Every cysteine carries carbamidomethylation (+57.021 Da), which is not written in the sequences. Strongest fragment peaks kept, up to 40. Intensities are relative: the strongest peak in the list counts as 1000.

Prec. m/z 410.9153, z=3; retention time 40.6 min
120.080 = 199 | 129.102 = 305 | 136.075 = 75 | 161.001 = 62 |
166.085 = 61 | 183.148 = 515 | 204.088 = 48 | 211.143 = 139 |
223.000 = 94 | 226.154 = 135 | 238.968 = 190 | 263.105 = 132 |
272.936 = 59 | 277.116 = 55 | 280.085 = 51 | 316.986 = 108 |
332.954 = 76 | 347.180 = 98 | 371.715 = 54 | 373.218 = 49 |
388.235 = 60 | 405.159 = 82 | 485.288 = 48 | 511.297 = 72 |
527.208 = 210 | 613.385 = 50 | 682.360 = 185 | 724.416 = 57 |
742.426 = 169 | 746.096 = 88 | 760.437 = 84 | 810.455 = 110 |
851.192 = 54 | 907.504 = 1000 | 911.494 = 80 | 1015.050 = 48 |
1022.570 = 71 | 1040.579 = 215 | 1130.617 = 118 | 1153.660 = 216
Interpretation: LPIPKKMKEF, probability 99%
PTMs: none
Chemical formula: C59H99N13O13S
Calculated mass: 1229.7206 Da
Precursor error: +2.8 ppm
Backbone bonds with an ion: 6 of 9
Precursor neutral mass: 1229.724 Da
Order not shown by the fragments: K6-E9
Assigned peaks: 166.085 (y1), 682.360 (y5), 810.455 (y6), 907.504 (y7), 373.218 (y9(3+)), 211.143 (b2), 277.116 (y2-18), 183.148 (a2), 226.154 (int(PK)), 388.235 (int(KKM)), 485.288 (int(PKKM)), 613.385 (int(PKKMK)), 742.426 (int(PKKMKE)), 120.080 (F immonium)

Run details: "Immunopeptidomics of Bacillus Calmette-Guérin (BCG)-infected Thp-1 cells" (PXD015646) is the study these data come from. Take into account that no protease digestion was applied to these peptides. Spectra were acquired on Orbitrap Fusion Lumos.